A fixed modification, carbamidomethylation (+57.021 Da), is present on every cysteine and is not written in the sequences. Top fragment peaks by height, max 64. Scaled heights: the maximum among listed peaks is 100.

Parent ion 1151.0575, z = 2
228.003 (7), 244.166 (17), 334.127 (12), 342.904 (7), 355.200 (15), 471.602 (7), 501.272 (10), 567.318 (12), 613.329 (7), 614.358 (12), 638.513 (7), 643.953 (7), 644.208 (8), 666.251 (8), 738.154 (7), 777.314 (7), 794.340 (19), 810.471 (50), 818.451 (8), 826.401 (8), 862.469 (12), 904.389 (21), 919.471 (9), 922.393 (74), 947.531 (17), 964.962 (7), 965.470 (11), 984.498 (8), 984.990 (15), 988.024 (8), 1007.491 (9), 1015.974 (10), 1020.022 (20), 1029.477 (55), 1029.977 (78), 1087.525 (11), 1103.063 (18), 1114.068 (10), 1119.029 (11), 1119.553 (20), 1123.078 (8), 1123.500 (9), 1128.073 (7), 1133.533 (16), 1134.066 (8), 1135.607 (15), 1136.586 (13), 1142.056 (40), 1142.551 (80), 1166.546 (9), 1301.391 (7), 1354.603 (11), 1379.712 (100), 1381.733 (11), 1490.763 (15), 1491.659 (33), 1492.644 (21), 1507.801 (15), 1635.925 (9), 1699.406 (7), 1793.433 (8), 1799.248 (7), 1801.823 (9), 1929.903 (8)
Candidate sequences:
- MMAMNSKQPFGMHPVLQEPK, probability 99%
Share of listed intensity explained: 69%
Bond coverage: 12 of 19
Measured neutral mass: 2300.100 Da
Peak identities: 244.166 [y2], 334.127 [b3], 355.200 [y3-18], 501.272 [y4], 567.318 [internal PVLQE], 614.358 [y5], 666.251 [b6], 777.314 [b7-17], 794.340 [b7], 810.471 [y7], 818.451 [y14^2], 904.389 [b8-18], 922.393 [b8], 947.531 [y8], 964.962 [b17^2], 965.470 [b17^2+i], 984.498 [y17^2], 1020.022 [y18^2], 1029.477 [b18^2], 1029.977 [b18^2+i], 1135.607 [y10], 1142.056 [prec-18^2], 1142.551 [prec-17^2], 1166.546 [b10], 1354.603 [b12], 1379.712 [y12], 1490.763 [y13-17], 1491.659 [b13], 1507.801 [y13]

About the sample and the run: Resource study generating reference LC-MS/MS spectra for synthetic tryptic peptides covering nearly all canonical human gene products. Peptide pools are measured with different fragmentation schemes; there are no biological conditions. Sample details: run type: standard. Precursors were fragmented using HCD. Source: synthetic peptides.